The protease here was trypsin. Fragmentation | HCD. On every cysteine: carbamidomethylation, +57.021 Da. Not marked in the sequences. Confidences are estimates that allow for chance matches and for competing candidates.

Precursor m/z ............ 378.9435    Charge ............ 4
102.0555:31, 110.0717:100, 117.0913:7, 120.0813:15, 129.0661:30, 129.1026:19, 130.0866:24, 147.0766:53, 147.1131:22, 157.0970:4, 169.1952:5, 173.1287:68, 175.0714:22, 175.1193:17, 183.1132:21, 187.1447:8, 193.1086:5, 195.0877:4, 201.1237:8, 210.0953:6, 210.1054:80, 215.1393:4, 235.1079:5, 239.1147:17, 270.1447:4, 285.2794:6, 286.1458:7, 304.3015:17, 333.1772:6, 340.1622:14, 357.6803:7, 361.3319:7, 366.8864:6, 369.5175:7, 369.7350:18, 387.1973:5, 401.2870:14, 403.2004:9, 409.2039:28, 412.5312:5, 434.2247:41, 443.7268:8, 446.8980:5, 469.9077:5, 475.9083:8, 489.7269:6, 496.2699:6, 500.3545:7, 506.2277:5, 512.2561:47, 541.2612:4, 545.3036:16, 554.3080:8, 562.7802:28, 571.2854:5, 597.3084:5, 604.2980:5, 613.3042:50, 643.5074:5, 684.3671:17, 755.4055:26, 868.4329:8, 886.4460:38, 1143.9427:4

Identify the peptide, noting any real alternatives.
SSLTTHMAIHTGEK (confident)

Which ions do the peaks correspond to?
102.06,immonium E
110.07,immonium H
129.10,y_1-H2O
130.09,y_1-NH3
147.08,a_2
147.11,y_1
173.13,int(SL-CO)
175.07,b_2
183.11,int(SL-H2O)
187.14,int(LT-CO)
201.12,int(SL)
215.14,int(LT)
239.11,int(TH)
270.14,b_3-H2O
286.15,y_5 2+
333.18,y_3
340.16,int(TTH)
409.20,y_11 3+
434.22,y_4
443.73,y_8 2+
446.90,y_12 3+
475.91,y_13 3+
512.26,y_9 2+
562.78,y_10 2+
571.29,y_5
604.30,y_11-H2O 2+
613.30,y_11 2+
684.37,y_6
755.41,y_7
868.43,y_8-H2O
886.45,y_8